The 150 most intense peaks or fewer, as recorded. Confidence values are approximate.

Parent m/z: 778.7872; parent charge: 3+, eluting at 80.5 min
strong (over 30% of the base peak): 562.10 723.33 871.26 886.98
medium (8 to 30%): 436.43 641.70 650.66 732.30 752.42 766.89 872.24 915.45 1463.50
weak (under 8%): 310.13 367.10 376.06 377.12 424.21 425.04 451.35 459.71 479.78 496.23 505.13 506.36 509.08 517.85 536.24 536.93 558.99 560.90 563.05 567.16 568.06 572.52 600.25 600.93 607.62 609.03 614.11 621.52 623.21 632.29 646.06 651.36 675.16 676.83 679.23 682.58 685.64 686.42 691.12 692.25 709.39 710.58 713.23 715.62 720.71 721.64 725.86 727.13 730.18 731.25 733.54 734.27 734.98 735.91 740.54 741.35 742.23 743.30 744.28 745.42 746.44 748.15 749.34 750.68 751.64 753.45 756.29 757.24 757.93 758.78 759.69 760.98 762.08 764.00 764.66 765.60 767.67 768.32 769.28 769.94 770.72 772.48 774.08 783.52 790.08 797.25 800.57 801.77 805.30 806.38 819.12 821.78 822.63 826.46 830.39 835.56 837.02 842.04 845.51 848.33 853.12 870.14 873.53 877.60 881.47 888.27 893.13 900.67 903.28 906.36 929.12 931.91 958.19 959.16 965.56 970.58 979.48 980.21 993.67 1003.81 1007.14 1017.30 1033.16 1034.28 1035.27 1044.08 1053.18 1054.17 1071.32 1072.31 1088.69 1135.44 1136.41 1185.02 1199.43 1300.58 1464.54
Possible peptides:
* (+42.01)-AGYK(+229.16)PVAIQTYPVLGEK(+229.16) 99%
Modifications: acetylation on the N-terminus, a TMT 6/10/11-plex tag on K4 and a TMT 6/10/11-plex tag on K17
Calculated monoisotopic mass: 2333.3401 Da
Precursor mass error: -0.1 ppm
Explained intensity: 61%
Bonds covered: 10 of 16
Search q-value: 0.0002
Protein match: U3 small nucleolar RNA-associated protein 15 homolog (Utp15, Q8C7V3)
Position in protein: 2-18
Observed mass: 2333.340 Da
Matched peaks:
y1	376.06
y6^2	436.43
b7^2	479.78
y2	505.13
b8^2	536.24
y3	562.10
y3 iso1	563.05
b9^2	600.25
y9^2	632.29
b10-18^2	641.70
b10^2	650.66
y4	675.16
b4	691.12
b4 iso1	692.25
b11-18^2	723.33
b11^2	732.30
y5-18	756.29
y5-17	757.24
b13^2	830.39
y6	871.26
y6 iso1	872.24
b14^2	886.98
b15^2	915.45
y7	1034.28
y7 iso1	1035.27
b8	1071.32
b8 iso1	1072.31
b11	1463.50
b11 iso1	1464.54

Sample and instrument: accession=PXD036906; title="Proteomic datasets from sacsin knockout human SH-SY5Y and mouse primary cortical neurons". Organism(s): Mus musculus. The peptides result from digestion with trypsin. Fragmentation: CID. Expect fragment mass errors of up to 0.5 m/z.